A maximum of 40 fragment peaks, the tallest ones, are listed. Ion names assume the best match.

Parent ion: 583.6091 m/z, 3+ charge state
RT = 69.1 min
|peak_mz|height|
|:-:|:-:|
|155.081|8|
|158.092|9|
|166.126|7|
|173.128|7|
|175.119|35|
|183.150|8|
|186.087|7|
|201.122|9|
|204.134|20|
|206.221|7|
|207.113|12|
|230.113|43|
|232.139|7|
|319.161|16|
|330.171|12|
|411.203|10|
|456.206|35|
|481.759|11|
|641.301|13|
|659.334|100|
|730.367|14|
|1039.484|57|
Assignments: 204.134 -> y2 +GK, 319.161 -> y3 +D, 659.334 -> y7, 330.171 -> y7^2, 730.367 -> y8 +A, 230.113 -> b2 +TQ, 155.081 -> int PG, 456.206 -> int PGSVD
ID: TQSAGDVMTQAPGSVDGK
Estimated confidence: highly likely
Other contenders: nothing close
Chemical formula: C70H117N21O29S
Precursor error: +0.5 ppm
Explained intensity: 55%
Bond coverage: 5 of 17
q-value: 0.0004
Protein match: Aspartate--tRNA(Asp/Asn) ligase (aspS, Q51422)
Species: Pseudomonas aeruginosa
Precursor neutral mass: 1747.805 Da
Order not shown by the fragments: T1-Q2, S3-Q10, P12-V15, G17-K18

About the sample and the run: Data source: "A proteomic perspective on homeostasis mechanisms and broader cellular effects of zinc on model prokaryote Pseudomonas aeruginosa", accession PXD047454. The biological source of the sample is Pseudomonas aeruginosa PAO1. Conditions of this sample: material: cells; medium: M9 minimal medium; time: 16 h (mid-log phase). Peptides were generated by digestion with trypsin. Source instrument: Q Exactive.